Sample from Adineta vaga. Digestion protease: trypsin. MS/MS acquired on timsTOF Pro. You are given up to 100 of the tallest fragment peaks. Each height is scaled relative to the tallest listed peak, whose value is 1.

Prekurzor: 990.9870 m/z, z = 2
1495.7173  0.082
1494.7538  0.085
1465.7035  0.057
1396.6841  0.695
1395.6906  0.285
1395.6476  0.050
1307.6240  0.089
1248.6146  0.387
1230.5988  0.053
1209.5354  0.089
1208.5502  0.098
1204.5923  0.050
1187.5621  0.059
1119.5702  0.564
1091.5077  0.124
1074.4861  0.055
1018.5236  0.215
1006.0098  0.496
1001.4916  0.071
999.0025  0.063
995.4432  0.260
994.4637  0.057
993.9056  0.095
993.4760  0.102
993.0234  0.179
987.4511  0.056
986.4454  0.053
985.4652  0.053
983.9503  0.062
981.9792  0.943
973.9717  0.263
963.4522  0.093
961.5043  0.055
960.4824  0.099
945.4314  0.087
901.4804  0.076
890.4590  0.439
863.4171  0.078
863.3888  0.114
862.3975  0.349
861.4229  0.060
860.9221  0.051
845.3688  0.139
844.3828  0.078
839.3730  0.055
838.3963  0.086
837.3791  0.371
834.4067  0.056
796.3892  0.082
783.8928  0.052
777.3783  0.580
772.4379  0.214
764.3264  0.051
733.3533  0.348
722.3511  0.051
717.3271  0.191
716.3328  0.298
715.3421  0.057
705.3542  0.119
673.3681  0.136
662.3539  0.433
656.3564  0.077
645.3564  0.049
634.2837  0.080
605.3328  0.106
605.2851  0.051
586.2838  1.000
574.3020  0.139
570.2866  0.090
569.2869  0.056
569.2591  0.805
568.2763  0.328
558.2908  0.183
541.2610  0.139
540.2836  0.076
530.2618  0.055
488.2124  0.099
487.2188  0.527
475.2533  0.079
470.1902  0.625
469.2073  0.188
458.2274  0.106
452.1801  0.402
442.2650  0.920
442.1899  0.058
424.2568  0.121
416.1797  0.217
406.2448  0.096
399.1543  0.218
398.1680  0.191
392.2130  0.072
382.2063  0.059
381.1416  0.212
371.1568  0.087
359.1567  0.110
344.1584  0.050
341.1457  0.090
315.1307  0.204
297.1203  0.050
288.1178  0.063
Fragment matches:
y4 442.2650
y5 +Y 605.3328
y6 +G 662.3539
y7 +D 777.3783
y8 +I 890.4590
b3 +QGE 315.1307
b4 +T 416.1797
b5 +A 487.2188
b6 +V 586.2838
b7 +F 733.3533
b8 +E 862.3975
b9 +T 963.4522
y4-H2O 424.2568
b3-H2O 297.1203
b4-H2O 398.1680
b4-NH3 399.1543
b5-H2O 469.2073
b5-NH3 470.1902
b6-H2O 568.2763
b6-NH3 569.2591
b7-H2O 715.3421
b7-NH3 716.3328
b8-H2O 844.3828
b8-NH3 845.3688
b9-H2O 945.4314
b16-NH3++ 860.9221
a6 558.2908
a7 705.3542
a8 834.4067
int. GET 288.1178
int. GETA 359.1567
b16-NH3++ isotope 861.4229
Candidates, best first:
#1 QGETAVFETKIDGYPTPK (90%)
PTMs: none | Theoretical neutral mass: 1979.9840 Da | Intensity explained: 48% | Cleavages seen: 12 of 17 | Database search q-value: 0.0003 | Precursor neutral mass: 1979.959 Da